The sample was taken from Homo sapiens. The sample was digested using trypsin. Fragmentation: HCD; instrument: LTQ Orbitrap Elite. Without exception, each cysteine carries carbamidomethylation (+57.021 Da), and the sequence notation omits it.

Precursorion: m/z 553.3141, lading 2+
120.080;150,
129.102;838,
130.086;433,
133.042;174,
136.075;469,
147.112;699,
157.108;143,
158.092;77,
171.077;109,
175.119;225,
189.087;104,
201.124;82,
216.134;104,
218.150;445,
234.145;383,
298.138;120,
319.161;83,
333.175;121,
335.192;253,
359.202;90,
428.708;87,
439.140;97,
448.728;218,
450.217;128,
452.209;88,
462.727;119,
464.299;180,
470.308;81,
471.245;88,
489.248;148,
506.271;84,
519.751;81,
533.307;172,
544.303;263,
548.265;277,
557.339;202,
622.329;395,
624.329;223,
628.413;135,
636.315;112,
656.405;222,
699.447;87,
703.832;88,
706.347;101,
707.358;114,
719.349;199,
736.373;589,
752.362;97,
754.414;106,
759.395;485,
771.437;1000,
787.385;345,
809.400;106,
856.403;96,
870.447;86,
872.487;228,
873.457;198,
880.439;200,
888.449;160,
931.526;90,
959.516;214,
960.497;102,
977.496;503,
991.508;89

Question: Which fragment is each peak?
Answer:
  147.112 y1 +K
  234.145 y2 +S
  335.192 y3 +T
  450.217 y4 +D
  636.315 y6 +SV
  470.308 b4
  557.339 b5 +S
  656.405 b6 +V
  771.437 b7 +D
  872.487 b8 +T
  959.516 b9 +S
  129.102 y1-H2O
  130.086 y1-NH3
  216.134 y2-H2O
  754.414 b7-NH3
  628.413 a6
  544.303 prec-H2O²⁺

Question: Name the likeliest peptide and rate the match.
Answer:
1) RVTISVDTSK (0.99)